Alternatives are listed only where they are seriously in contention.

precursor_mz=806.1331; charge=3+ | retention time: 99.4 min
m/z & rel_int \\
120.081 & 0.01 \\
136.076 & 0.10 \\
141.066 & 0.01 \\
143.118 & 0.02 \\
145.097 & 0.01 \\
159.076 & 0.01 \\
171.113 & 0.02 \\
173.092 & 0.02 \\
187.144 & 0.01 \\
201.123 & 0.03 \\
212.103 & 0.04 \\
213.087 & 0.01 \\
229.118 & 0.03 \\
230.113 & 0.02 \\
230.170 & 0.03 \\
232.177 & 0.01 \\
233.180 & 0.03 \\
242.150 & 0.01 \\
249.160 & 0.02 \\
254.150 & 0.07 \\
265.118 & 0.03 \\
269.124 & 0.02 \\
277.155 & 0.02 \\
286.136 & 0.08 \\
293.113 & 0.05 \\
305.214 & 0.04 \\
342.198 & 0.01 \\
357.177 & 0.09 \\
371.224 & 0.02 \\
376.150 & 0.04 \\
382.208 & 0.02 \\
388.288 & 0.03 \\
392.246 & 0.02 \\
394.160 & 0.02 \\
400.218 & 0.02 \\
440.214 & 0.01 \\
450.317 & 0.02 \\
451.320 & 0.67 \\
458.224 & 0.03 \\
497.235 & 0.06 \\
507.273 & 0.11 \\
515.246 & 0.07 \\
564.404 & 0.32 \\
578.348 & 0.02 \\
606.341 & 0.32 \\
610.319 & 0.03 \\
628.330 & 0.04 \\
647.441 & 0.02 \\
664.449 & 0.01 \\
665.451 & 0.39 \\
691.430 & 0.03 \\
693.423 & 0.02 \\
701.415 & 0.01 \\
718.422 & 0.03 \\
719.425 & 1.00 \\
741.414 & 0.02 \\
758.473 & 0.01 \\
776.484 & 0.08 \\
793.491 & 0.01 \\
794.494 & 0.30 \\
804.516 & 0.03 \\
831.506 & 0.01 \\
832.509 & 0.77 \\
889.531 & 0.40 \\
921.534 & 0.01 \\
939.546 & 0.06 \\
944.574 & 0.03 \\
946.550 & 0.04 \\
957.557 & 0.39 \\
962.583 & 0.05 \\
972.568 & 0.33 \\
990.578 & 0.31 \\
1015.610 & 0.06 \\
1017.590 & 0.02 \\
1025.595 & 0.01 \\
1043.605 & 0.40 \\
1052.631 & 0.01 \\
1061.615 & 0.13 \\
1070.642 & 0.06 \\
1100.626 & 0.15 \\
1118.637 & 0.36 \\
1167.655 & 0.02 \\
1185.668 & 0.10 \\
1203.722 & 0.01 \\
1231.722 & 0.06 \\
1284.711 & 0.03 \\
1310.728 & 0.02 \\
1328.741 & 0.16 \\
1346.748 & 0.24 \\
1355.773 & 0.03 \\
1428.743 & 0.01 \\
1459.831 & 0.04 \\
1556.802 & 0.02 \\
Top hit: [+304.2071]-SDVLLGTAGLDIYETLK[+304.2071] - almost certain, 99%
Modified residues: a TMTpro tag on the N-terminus and a TMTpro tag on K17
Calculated monoisotopic mass: 2415.3758 Da
Intensity explained: 89%
Cleavages seen: 16 of 16
Species: Rattus norvegicus
Precursor neutral mass: 2415.377 Da
Order not fixed by the main ion series: none
Annotated peaks: 136.076: Y immonium; 141.066: internal GT-H2O; 143.118: internal LG-CO; 145.097: internal TA-CO; 159.076: internal GT; 171.113: internal LG; 173.092: internal TA; 201.123: internal LD-CO; 212.103: internal GTA-H2O; 229.118: internal LD; 230.113: internal GTA; 242.150: internal AGL; 249.160: internal IY-CO; 265.118: internal YE-CO; 277.155: internal IY; 293.113: internal YE; 305.214: cleaved tag; 357.177: internal AGLD; 376.150: internal YET-H2O; 392.246: b1; 394.160: internal YET; 451.320: y1; 507.273: b2; 564.404: y2; 578.348: a3; 606.341: b3; 647.441: y3-H2O; 665.451: y3; 691.430: a4; 701.415: b4-H2O; 719.425: b4; 776.484: y4-H2O; 794.494: y4; 804.516: a5; 832.509: b5; 889.531: b6; 939.546: y5-H2O; 946.550: y15-H2O++; 957.557: y5; 962.583: a7; 972.568: b7-H2O; 990.578: b7; 1043.605: b8-H2O; 1052.631: y6-H2O; 1061.615: b8; 1070.642: y6; 1100.626: b9-H2O; 1118.637: b9; 1167.655: y7-H2O; 1185.668: y7; 1203.722: a10; 1231.722: b10; 1328.741: b11-H2O; 1346.748: b11; 1355.773: y9; 1459.831: b12

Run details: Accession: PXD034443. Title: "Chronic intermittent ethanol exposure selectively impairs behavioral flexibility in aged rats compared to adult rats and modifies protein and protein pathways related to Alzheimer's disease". The sample material stems from Rattus norvegicus. Conditions of this sample: material: hippocampus; time: aged (70 weeks old at start); tmt mix: ethanol gavage and water gavage rats; fraction: 17. The protease here was trypsin. The experiment used Q Exactive HF as its mass spectrometer.